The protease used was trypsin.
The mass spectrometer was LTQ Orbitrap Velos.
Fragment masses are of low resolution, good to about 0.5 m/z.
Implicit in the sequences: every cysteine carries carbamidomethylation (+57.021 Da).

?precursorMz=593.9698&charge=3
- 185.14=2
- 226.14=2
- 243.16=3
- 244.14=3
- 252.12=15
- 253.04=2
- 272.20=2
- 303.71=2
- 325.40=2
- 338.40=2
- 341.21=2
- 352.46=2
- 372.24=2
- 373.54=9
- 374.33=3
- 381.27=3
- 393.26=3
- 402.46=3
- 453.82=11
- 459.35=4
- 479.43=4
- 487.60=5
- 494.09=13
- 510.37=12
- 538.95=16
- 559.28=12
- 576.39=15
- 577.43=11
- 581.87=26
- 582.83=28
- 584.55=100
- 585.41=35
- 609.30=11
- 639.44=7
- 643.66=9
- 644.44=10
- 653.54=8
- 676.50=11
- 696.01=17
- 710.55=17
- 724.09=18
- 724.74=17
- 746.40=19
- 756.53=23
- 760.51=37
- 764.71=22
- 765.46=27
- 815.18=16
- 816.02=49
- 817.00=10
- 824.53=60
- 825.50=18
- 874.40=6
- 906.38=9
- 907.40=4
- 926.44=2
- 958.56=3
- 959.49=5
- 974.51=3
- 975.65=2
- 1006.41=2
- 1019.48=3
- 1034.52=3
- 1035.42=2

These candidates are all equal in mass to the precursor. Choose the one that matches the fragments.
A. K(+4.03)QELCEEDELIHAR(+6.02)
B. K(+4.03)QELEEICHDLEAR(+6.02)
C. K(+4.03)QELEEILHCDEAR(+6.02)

K(+4.03)QELEEICHDLEAR(+6.02) (B). b and y ions matched to peaks: 9 for A, 18 for B and 13 for C.

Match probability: 0.99
Ion assignments: {"243.16": "b2-H2O", "244.14": "b2-NH3", "252.12": "y2", "453.82": "y7^2", "494.09": "y4", "510.37": "y8^2 or b12^3", "609.30": "y5", "639.44": "y10^2", "643.66": "b10^2", "696.01": "y11^2", "746.40": "y6", "760.51": "y12^2", "764.71": "b12^2", "824.53": "y13^2", "874.40": "b7", "906.38": "y7", "907.40": "y7+i", "1019.48": "y8", "1034.52": "b8", "1035.42": "b8+i"}